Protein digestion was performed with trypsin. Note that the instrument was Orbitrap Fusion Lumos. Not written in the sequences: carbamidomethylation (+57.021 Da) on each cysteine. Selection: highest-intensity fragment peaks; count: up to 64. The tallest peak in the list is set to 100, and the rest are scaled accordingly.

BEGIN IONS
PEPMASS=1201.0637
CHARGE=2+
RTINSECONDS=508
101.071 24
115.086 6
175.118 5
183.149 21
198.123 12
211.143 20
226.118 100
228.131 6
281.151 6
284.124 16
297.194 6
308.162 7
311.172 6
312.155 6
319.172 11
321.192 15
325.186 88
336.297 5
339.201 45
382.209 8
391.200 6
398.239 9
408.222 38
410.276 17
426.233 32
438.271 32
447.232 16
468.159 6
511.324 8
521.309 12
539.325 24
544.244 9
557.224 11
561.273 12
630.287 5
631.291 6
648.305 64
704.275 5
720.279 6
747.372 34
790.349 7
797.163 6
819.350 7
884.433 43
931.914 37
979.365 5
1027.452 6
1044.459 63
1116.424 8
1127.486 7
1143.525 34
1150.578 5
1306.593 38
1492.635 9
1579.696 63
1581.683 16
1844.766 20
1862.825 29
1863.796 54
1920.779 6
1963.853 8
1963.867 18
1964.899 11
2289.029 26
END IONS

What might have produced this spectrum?
IPQVTPADSGEYVCHVSNGAGSR
How sure: high, 99%

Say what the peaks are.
{"101.071": "immonium Q", "175.118": "y1", "183.149": "a2", "198.123": "int. PQ-CO", "211.143": "b2", "226.118": "int. PQ", "284.124": "int. PAD", "319.172": "y3", "321.192": "b3-H2O", "325.186": "int. PQV", "339.201": "b3", "410.276": "a4", "426.233": "int. PQVT", "438.271": "b4", "447.232": "y5", "511.324": "a5", "521.309": "b5-H2O", "539.325": "b5", "544.244": "y6-NH3", "561.273": "y6", "630.287": "y7-H2O", "648.305": "y7", "747.372": "y8", "790.349": "y15++", "884.433": "y9", "931.914": "y18++", "1027.452": "y10-NH3", "1044.459": "y10", "1143.525": "y11", "1306.593": "y12", "1492.635": "y14", "1579.696": "y15", "1844.766": "y18-H2O", "1862.825": "y18", "1963.853": "y19"}

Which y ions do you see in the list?
y1, y3, y5, y6, y7, y8, y9, y10, y11, y12, y14, y15, y18 and y19.

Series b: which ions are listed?
b2, b3, b4 and b5.

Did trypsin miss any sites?
No missed cleavages.